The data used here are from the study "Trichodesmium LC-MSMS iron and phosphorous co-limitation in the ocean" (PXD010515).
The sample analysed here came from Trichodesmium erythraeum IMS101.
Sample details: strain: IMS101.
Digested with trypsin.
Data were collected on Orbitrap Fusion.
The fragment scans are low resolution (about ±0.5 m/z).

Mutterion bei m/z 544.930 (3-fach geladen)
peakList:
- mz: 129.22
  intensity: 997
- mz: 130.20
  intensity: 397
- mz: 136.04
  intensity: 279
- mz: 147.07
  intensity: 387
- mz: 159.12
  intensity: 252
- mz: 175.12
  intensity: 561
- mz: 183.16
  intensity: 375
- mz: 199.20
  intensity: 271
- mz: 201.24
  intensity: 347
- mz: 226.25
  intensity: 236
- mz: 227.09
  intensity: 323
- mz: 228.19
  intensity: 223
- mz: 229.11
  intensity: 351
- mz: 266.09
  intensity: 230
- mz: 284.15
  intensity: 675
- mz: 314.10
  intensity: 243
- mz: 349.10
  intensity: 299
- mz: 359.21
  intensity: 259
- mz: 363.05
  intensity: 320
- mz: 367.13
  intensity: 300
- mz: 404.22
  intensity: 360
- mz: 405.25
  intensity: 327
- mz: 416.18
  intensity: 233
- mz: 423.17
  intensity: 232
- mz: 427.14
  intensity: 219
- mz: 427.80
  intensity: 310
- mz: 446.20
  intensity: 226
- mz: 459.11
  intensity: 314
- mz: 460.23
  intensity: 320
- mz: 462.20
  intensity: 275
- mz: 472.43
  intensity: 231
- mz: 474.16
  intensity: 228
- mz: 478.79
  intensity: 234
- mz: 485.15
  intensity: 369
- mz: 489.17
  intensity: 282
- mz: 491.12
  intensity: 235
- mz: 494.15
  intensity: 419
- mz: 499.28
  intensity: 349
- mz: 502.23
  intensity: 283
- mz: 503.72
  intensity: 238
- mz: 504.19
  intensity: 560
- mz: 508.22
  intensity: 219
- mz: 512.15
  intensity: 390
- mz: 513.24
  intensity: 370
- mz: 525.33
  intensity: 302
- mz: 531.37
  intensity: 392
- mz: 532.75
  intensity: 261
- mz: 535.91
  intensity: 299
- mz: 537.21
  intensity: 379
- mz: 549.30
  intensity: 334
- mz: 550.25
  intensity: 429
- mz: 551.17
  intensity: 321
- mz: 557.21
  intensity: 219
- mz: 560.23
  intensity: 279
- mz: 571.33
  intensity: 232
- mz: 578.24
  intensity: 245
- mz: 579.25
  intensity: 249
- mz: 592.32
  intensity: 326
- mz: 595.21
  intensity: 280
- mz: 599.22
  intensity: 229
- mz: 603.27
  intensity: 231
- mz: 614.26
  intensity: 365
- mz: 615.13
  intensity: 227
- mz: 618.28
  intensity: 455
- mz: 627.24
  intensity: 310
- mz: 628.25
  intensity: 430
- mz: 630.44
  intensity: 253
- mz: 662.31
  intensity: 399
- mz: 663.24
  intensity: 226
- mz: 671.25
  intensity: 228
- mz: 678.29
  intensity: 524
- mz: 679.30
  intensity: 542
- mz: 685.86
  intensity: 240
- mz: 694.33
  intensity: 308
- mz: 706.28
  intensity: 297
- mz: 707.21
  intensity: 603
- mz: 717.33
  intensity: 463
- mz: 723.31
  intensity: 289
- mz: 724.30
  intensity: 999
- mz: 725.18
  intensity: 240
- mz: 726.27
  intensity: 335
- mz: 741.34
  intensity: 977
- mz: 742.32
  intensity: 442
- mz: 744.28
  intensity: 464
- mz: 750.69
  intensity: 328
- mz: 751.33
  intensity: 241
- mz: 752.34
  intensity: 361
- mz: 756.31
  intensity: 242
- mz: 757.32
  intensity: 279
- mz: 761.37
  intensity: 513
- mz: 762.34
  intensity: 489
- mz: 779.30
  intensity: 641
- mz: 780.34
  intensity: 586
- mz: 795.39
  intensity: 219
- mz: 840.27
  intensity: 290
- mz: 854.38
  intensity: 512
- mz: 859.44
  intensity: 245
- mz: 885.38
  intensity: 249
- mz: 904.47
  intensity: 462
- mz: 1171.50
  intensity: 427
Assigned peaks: 147.07 y1, 284.15 y2, 513.24 y4, 627.24 y5, 314.10 y5(2+), 741.34 y6, 854.38 y7, 427.80 y7(2+), 1171.50 y10, 679.30 y11(2+), 502.23 y12(3+), 462.20 b3, 549.30 b4, 678.29 b5, 779.30 b6, 504.19 b8(2+), 618.28 b10(2+), 266.09 y2-H2O, 723.31 y6-H2O, 159.12 Imm-W, 742.32 y6 iso1
Putative peptide: KFWSETLNNNDHK
Est. probability: 99%
Modified residues: none; Formula: C72H105N21O23; Monoisotopic mass: 1631.7692 Da; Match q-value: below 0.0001; Protein match: Phosphoglycerate mutase (Tery_2181, Q113B2); Protein's organism: Trichodesmium erythraeum; Observed mass: 1631.768 Da; Residues the ladder does not order: none